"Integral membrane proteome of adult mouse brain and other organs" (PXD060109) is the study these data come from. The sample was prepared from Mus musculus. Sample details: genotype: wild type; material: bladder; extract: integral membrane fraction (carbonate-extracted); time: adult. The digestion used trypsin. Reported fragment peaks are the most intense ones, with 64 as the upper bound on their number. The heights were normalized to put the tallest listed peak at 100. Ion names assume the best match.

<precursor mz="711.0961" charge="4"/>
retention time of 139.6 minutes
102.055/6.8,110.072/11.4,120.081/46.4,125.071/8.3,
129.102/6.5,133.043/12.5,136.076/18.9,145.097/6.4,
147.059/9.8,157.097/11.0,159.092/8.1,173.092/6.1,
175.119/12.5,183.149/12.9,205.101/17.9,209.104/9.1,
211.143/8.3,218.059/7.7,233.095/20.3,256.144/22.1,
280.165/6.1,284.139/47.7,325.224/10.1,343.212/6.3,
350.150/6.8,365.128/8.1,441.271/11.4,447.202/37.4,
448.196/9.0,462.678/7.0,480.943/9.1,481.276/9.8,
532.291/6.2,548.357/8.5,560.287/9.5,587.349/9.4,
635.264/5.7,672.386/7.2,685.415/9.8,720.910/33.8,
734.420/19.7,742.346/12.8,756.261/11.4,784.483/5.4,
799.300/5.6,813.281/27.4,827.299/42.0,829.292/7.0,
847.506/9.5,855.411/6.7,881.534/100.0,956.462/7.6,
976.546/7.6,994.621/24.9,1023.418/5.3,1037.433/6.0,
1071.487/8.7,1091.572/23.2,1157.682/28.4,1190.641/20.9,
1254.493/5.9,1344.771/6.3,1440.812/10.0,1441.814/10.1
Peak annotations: y1 +R at 175.119; y4 +FLI at 548.357; y5 +H at 685.415; y5^2 at 343.212; y6 +V at 784.483; y7 +P at 881.534; y7^2 at 441.271; y8 +L at 994.621; y9 +Y at 1157.682; y10^2 +W at 672.386; y11 +P at 1440.812; y11^2 at 720.910; y11^3 at 480.943; b2 +AH at 209.104; b6 at 756.261; b7 +A at 827.299; b8^2 +P at 462.678; b9 +L at 1037.433; b11 +C[+57.0215]G at 1254.493; a7 at 799.300; int(PL-28) at 183.149; int(PL) at 211.143; int(C[+57.0215]G) at 218.059; int(PW-28) at 256.144; int(PW) at 284.139; int(WY) at 350.150; int(C[+57.0215]GF) at 365.128; int(PWY) at 447.202; int(PWYL) at 560.287; immonium E at 102.055; immonium H at 110.072; immonium F at 120.081; immonium C(cam) at 133.043; immonium Y at 136.076; immonium W at 159.092; y11^3+i at 481.276; y11+i at 1441.814
Possible peptides:
  AHC[+71.0371]EEDAPLC[+57.0215]GFPWYLPVHFLIR (prob. 70%)
Precursor neutral mass: 2840.355 Da